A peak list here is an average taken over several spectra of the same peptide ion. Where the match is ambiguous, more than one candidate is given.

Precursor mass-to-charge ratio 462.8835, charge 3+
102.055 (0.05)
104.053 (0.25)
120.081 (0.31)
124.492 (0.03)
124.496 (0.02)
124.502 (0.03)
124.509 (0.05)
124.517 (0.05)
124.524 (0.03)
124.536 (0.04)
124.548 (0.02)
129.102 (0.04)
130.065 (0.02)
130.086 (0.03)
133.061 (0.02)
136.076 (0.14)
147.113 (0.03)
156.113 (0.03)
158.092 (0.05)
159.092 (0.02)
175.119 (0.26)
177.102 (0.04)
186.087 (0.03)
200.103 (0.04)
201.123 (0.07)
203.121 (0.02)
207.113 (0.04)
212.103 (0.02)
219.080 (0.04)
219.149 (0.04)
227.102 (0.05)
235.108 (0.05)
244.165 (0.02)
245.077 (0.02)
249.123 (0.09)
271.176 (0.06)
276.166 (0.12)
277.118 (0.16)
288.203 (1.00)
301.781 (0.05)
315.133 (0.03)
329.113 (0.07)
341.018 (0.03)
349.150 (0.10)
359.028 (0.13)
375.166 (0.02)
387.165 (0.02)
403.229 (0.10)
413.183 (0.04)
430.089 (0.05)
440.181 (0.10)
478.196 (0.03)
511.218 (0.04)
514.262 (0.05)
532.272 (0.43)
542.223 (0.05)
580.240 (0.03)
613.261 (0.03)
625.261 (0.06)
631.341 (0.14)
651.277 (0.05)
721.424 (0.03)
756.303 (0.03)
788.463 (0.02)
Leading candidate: FEYANMVEDIR
Confidence in the match: high, 99%
Elemental formula: C61H91N15O20S
Calculated monoisotopic mass: 1385.6286 Da
Bond coverage: 9 of 10
Protein: Relaxosome protein TraM (traM, P10026)
Protein's organism: Escherichia coli
Identified fragments:
102.055 (0.05) <Imm-E>
104.053 (0.25) <Imm-M>
120.081 (0.31) <Imm-F>
124.492 (0.03) <?>
124.496 (0.02) <?>
124.502 (0.03) <?>
124.509 (0.05) <?>
124.517 (0.05) <?>
124.524 (0.03) <?>
124.536 (0.04) <?>
124.548 (0.02) <?>
129.102 (0.04) <?>
130.065 (0.02) <?>
130.086 (0.03) <?>
133.061 (0.02) <?>
136.076 (0.14) <Imm-Y>
147.113 (0.03) <?>
156.113 (0.03) <?>
158.092 (0.05) <y1-NH3+>
159.092 (0.02) <?>
175.119 (0.26) <y1+>
177.102 (0.04) <?>
186.087 (0.03) <AN internal>
200.103 (0.04) <?>
201.123 (0.07) <?>
203.121 (0.02) <?>
207.113 (0.04) <YA-CO internal>
212.103 (0.02) <?>
219.080 (0.04) <?>
219.149 (0.04) <?>
227.102 (0.05) <?>
235.108 (0.05) <YA internal>
244.165 (0.02) <?>
245.077 (0.02) <ED internal>
249.123 (0.09) <a2+>
271.176 (0.06) <y2-NH3+>
276.166 (0.12) <?>
277.118 (0.16) <b2+>
288.203 (1.00) <y2+>
301.781 (0.05) <?>
315.133 (0.03) <?>
329.113 (0.07) <?>
341.018 (0.03) <?>
349.150 (0.10) <YAN internal>
359.028 (0.13) <?>
375.166 (0.02) <?>
387.165 (0.02) <?>
403.229 (0.10) <y3+>
413.183 (0.04) <?>
430.089 (0.05) <?>
440.181 (0.10) <b3+>
478.196 (0.03) <EYAN internal>
511.218 (0.04) <b4+>
514.262 (0.05) <y4-H2O+>
532.272 (0.43) <y4+>
542.223 (0.05) <?>
580.240 (0.03) <?>
613.261 (0.03) <?>
625.261 (0.06) <b5+>
631.341 (0.14) <y5+>
651.277 (0.05) <?>
721.424 (0.03) <?>
756.303 (0.03) <b6+>
788.463 (0.02) <?>

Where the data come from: Species of origin: Escherichia coli. Which fragmentation method? HCD.